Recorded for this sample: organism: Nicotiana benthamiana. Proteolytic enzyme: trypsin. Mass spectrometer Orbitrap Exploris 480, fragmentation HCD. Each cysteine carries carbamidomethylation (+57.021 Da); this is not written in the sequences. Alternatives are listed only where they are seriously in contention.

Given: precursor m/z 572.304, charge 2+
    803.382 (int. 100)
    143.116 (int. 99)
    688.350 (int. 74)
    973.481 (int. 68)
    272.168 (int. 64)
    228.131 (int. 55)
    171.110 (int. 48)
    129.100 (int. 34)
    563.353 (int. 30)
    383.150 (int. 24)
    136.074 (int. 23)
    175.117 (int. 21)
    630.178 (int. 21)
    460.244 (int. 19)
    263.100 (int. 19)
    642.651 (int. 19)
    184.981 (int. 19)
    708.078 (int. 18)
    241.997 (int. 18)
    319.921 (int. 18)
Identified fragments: 175.117: y_1; 272.168: y_2; 688.350: y_6; 803.382: y_7; 973.481: y_9; 171.110: b_2; 228.131: b_3; 143.116: a_2
Best candidate: GLGLDSSLEPR (0.99)
Molecular formula: C48H82N14O18
Share of listed intensity explained: 67%
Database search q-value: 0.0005